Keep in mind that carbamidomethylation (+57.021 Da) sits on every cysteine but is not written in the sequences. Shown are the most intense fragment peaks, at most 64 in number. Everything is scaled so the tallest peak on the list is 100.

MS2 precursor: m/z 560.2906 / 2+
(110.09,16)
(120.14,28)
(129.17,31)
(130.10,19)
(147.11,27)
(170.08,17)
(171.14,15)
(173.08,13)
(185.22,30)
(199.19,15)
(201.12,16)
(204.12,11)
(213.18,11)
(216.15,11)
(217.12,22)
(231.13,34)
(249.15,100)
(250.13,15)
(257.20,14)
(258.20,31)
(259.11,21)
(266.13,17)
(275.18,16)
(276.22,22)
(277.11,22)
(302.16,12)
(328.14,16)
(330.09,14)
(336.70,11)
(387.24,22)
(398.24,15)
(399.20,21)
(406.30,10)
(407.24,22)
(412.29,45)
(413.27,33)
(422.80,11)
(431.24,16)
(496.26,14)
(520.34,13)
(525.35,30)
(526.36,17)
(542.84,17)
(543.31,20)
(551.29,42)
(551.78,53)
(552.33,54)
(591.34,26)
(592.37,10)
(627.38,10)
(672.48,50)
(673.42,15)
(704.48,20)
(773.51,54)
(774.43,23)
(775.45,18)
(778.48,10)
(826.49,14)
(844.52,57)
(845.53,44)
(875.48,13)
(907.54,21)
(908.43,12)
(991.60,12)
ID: QSEALAIMEK
Posterior probability: 0.99
Other possibilities: none
Modified residues: none; Molecular formula: C47H82N12O17S; Theoretical neutral mass: 1118.5642 Da; Bonds covered: 9 of 9; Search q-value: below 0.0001; From protein: peptidylprolyl isomerase (Nmar_0942, A9A2C7); Taxon: Nitrosopumilus maritimus; Neutral mass: 1118.567 Da
Assigned peaks:
(110.09,16) (?)
(120.14,28) (?)
(129.17,31) (y(1)-H2O)
(130.10,19) (?)
(147.11,27) (y(1))
(170.08,17) (?)
(171.14,15) (?)
(173.08,13) (?)
(185.22,30) (?)
(199.19,15) (b(2)-NH3)
(201.12,16) (?)
(204.12,11) (?)
(213.18,11) (?)
(216.15,11) (b(2))
(217.12,22) (?)
(231.13,34) (?)
(249.15,100) (?)
(250.13,15) (?)
(257.20,14) (?)
(258.20,31) (y(2)-H2O)
(259.11,21) (?)
(266.13,17) (?)
(275.18,16) (?)
(276.22,22) (y(2))
(277.11,22) (?)
(302.16,12) (?)
(328.14,16) (b(3)-NH3)
(330.09,14) (?)
(336.70,11) (?)
(387.24,22) (?)
(398.24,15) (b(4)-H2O)
(399.20,21) (b(4)-NH3)
(406.30,10) (?)
(407.24,22) (y(3))
(412.29,45) (?)
(413.27,33) (?)
(422.80,11) (?)
(431.24,16) (?)
(496.26,14) (y(9)^2+)
(520.34,13) (y(4))
(525.35,30) (?)
(526.36,17) (?)
(542.84,17) (?)
(543.31,20) (?)
(551.29,42) (?)
(551.78,53) (precursor-H2O^2+)
(552.33,54) (?)
(591.34,26) (y(5))
(592.37,10) (y(5) isotope)
(627.38,10) (?)
(672.48,50) (?)
(673.42,15) (?)
(704.48,20) (y(6))
(773.51,54) (?)
(774.43,23) (?)
(775.45,18) (y(7))
(778.48,10) (?)
(826.49,14) (b(8)-H2O)
(844.52,57) (b(8))
(845.53,44) (?)
(875.48,13) (?)
(907.54,21) (?)
(908.43,12) (?)
(991.60,12) (y(9))

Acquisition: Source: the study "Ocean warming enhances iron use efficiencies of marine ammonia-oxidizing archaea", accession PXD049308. This sample is of Nitrosopumilus maritimus SCM1 origin. Conditions of this sample: strain: SCM1; material: whole cells; medium: trace metal clean medium with 1 mM ammonia. Protease used: trypsin. The instrument used was Orbitrap Fusion. Fragment tolerance: 0.5 m/z.